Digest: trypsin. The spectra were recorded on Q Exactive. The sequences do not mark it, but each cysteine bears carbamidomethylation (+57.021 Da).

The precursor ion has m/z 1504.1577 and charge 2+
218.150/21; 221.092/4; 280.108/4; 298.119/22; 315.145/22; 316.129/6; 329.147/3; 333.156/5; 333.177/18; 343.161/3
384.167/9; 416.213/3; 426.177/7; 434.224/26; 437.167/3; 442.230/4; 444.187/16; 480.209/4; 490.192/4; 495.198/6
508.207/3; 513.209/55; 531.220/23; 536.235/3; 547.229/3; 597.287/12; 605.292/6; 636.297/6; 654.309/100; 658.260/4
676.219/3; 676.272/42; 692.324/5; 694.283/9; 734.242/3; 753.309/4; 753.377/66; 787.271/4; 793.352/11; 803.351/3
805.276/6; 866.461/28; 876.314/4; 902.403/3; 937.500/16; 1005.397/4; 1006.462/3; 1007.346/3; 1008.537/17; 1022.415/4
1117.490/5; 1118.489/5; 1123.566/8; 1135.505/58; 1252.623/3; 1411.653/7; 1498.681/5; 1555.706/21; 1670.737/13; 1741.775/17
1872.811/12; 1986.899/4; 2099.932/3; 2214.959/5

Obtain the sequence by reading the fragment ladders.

Since the precursor at m/z 1504.1577 has charge 2+, its neutral mass is 3006.301 Da.

With water plus a proton (19.018) as the starting point, the y ladder from the C-terminus reads:
y2 218.150: +199.132 = perhaps A + K (order unknown)
y3 333.177: +115.027 = D
y4 434.224: +101.047 = T
y5 597.287: +163.063 = Y
y6 654.309: +57.022 = G
y7 753.377: +99.068 = V
y8 866.461: +113.084 = L/I
y9 937.500: +71.039 = A
y10 1008.537: +71.037 = A
y11 1123.566: +115.029 = D
y13 1411.653: +288.087 = perhaps C(+57.02) + Q (order unknown)
y14 1498.681: +87.028 = S
y15 1555.706: +57.025 = G
y16 1670.737: +115.031 = D
y17 1741.775: +71.038 = A
y18 1872.811: +131.036 = M
y20 2099.932: +227.121 = perhaps A + R, or L/I + N, or Q + V (order unknown)
y21 2214.959: +115.027 = D
Intact peptide (MH+) less the final y ion: 792.35 = a gap that this step does not resolve

b-ion ladder, read starting at the N-terminus, from a single proton (1.007):
b2 316.129: +315.122 = perhaps E + W (order unknown)
b3 444.187: +128.058 = Q
b4 531.220: +87.033 = S
b5 694.283: +163.063 = Y
b6 793.352: +99.069 = V
b8 1022.415: +229.063 = perhaps D + N (order unknown)
b9 1135.505: +113.090 = L/I

b 1022.415 plus y 2099.932 differs from the neutral mass plus two protons by 114.03 = N

Result: [315.122]QSYVDNLMADGS[288.087]DAALVGYTD[199.132], incomplete where a mass is shown. L stands for leucine or isoleucine, which have the same mass.

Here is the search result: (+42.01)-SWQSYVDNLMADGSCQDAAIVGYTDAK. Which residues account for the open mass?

315.122 = (+42.01)-SW (calculated 315.122)
288.087 = C(+57.02)Q (calculated 288.089)
199.132 = AK (calculated 199.132)
Its calculated mass is 3006.301 Da, and the precursor gives 3006.301.

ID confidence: confident, 99%
Ions assigned:
- 218.15: y2 +AK
- 333.18: y3 +D
- 434.22: y4 +T
- 597.29: y5 +Y
- 654.31: y6 +G
- 753.38: y7 +V
- 866.46: y8 +I
- 937.50: y9 +A
- 1008.54: y10 +A
- 1123.57: y11 +D
- 1411.65: y13 +CQ
- 1498.68: y14 +S
- 1555.71: y15 +G
- 1670.74: y16 +D
- 1741.78: y17 +A
- 1872.81: y18 +M
- 2099.93: y20 +NL
- 2214.96: y21 +D
- 316.13: b2 +(+42.01)-SW
- 444.19: b3 +Q
- 531.22: b4 +S
- 694.28: b5 +Y
- 793.35: b6 +V
- 1022.42: b8 +DN
- 1135.51: b9 +L
- 416.21: y4-H2O
- 636.30: y6-H2O
- 298.12: b2-H2O
- 426.18: b3-H2O
- 513.21: b4-H2O
- 676.27: b5-H2O
- 1005.40: b8-NH3
- 1117.49: b9-H2O
- 1118.49: b9-NH3
- 221.09: internal GY
- 315.15: internal WQ
- 329.15: internal VDN
- 343.16: internal DNL
- 437.17: internal GYTD
- 442.23: internal VDNL